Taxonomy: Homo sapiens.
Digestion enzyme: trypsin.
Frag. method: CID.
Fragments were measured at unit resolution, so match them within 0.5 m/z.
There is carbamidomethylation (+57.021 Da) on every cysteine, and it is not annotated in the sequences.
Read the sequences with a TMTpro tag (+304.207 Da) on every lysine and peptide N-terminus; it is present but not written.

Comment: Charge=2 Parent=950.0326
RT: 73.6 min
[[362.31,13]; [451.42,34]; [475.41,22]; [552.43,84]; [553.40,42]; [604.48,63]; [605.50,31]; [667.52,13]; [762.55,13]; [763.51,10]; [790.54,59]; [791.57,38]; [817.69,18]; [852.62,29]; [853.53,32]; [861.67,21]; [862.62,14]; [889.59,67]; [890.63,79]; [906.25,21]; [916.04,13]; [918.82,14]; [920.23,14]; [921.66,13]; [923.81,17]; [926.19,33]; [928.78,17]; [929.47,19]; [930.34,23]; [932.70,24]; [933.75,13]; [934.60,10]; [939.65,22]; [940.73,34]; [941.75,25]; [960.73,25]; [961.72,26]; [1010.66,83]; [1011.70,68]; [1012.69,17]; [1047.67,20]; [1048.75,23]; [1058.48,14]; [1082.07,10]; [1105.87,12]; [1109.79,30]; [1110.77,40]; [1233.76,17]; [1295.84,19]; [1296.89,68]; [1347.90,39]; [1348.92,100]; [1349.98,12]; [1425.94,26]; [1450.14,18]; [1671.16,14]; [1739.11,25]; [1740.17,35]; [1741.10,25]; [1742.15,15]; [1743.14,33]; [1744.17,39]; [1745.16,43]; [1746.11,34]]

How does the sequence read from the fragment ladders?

With a charge of 2+, the precursor at m/z 950.0326 amounts to 1898.051 Da as a neutral molecule.

y ladder from the C-terminus, baseline water + proton = 19.018:
y1 451.42: +432.40 = K(+304.21)
y2 552.43: +101.01 = T
y3 667.52: +115.09 = D
y5 852.62: +185.10 = a gap, perhaps A + N, or G + Q
y6 939.65: +87.03 = S
y7 1010.66: +71.01 = A
y8 1109.79: +99.13 = V
y9 1295.84: +186.05 = W
Remaining mass between the last y ion and MH+: 603.22 = a gap, perhaps L/I + W, after taking off the terminal +304.21

The b-ion series, read from the N-terminus, with a start of 1.007 (one proton):
b1 362.31: +361.30 = G with the terminal +304.21
b2 475.41: +113.10 = L/I
b3 604.48: +129.07 = E
b4 790.54: +186.06 = W
b5 889.59: +99.05 = V
b6 960.73: +71.14 = A
b7 1047.67: +86.94 = S
b? 1347.90: +300.23 = a gap, perhaps H + Y, or N + W
Whole peptide (MH+, less water) minus the last b ion: 533.15 = a gap, perhaps K(+304.21) + T

Partial sequence: GLEWVAS[185.10 Da]DTK. L is written for L/I.

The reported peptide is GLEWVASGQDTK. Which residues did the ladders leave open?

- GQ: calculated 185.080, observed 185.10
Whole peptide: calculated 1898.039 Da, measured 1898.051.

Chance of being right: 99%
Fragment matches:
451.42	y1
552.43	y2
667.52	y3
852.62	y5
939.65	y6
1010.66	y7
1109.79	y8
1295.84	y9
362.31	b1
475.41	b2
604.48	b3
790.54	b4
889.59	b5
960.73	b6
1047.67	b7
1347.90	b10
921.66	y6-18
762.55	a4
861.67	a5
932.70	a6
940.73	precursor-18^2
553.40	y2 13C
605.50	b3 13C
791.57	b4 13C
1011.70	y7 13C